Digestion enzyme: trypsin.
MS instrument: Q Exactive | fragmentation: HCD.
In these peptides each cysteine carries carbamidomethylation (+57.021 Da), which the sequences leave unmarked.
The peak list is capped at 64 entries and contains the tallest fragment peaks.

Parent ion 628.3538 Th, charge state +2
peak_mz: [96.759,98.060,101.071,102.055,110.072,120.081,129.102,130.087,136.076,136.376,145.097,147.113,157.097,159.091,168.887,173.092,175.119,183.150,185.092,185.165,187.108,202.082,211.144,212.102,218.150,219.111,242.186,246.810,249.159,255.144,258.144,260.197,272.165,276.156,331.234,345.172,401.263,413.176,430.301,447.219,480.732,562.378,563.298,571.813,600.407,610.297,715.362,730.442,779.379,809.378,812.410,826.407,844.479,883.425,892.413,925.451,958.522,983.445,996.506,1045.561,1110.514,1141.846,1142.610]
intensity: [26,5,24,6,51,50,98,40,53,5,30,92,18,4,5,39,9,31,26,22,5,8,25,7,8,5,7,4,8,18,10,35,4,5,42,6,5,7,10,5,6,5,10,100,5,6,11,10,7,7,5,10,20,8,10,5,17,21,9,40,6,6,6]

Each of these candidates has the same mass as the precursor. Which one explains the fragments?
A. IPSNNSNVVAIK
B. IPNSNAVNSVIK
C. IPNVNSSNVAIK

Chosen: A (IPSNNSNVVAIK).

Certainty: 99%
Fragment matches: 129.102 is y_1-H2O | 130.087 is y_1-NH3 | 147.113 is y_1 | 157.097 is internal-PS-CO | 183.150 is a_2 | 185.092 is internal-PS | 202.082 is internal-SN | 211.144 is b_2 | 242.186 is y_2-H2O | 260.197 is y_2 | 331.234 is y_3 | 413.176 is internal-PSNN | 430.301 is y_4 | 563.298 is y_11-NH3(2+) | 571.813 is y_11(2+) | 730.442 is y_7 | 809.378 is b_8-NH3 | 826.407 is b_8 | 844.479 is y_8 | 958.522 is y_9 | 996.506 is b_10 | 1045.561 is y_10 | 1142.610 is y_11